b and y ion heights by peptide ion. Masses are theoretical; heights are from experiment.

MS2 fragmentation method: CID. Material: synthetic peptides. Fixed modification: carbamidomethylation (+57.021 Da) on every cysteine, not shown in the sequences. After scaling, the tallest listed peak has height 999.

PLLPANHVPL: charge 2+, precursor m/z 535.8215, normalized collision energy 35
211.144 280 b2+
229.155 659 y2+
324.228 320 b3+
325.685 30 y6++
328.223 20 y3+
372.214 60 b7++
374.211 10 y7++
421.281 300 b4+
421.748 70 b8++
430.753 70 y8++
470.274 70 b9++
492.318 80 b5+
743.420 40 b7+
747.415 519 y7+
842.488 999 b8+
860.499 150 y8+

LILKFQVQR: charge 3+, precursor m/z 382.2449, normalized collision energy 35
227.175 130 b2+
403.238 30 y6++
459.780 999 y7++
516.322 120 y8++
677.373 20 y5+

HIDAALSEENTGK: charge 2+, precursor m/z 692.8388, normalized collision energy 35
251.150 230 b2+
305.182 30 y3+
366.177 80 b3+
419.225 60 y4+
437.214 70 b4+
508.251 150 b5+
548.267 90 y5+
591.275 30 b11++
621.336 200 b6+
677.310 70 y6+
708.367 30 b7+
764.342 280 y7+
837.410 50 b8+
877.426 220 y8+
948.463 150 y9+
966.453 60 b9+
1019.500 210 y10+
1080.496 30 b10+
1134.527 999 y11+
1181.543 30 b11+
1238.565 20 b12+
1247.611 130 y12+